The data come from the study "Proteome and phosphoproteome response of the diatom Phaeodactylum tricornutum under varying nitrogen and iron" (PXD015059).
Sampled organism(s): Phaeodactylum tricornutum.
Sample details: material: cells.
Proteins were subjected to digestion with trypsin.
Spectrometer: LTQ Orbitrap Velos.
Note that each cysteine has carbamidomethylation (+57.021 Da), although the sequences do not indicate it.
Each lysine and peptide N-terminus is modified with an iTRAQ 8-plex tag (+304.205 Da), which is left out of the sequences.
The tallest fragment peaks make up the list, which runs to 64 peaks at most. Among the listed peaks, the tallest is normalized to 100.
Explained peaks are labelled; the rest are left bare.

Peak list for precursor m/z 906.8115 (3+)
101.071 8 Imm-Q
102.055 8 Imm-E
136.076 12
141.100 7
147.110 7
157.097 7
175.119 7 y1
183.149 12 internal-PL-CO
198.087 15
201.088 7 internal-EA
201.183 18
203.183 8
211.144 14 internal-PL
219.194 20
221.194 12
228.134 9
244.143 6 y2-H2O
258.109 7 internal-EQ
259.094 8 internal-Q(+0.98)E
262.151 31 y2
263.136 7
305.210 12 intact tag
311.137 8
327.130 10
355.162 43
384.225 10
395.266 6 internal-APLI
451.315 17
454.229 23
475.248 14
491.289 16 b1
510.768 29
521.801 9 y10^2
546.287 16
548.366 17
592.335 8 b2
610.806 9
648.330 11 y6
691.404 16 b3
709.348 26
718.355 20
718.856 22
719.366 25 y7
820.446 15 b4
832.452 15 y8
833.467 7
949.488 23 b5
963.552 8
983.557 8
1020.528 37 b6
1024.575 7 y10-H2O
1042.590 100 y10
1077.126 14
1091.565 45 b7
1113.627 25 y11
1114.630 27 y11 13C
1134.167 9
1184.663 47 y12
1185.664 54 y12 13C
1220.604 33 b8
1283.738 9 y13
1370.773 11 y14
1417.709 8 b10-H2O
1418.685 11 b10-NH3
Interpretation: WTVQ(+0.98)EAAEQSVAAPLIAASLDSR
Confidence in the match: 0.99
Close rivals: none
Modifications: deamidation on Q4; Molecular formula: C112[13C]7H192N31[15N]O40; Share of listed intensity explained: 61%; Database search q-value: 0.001; Protein: 6-phosphogluconate dehydrogenase, decarboxylating (PTTT1_LOCUS53781, A0A8J9TGI3); Location: 62-84; Taxon: Phaeodactylum tricornutum; Precursor neutral mass: 2717.413 Da; Order taken from the database: P14-L15, A18-D21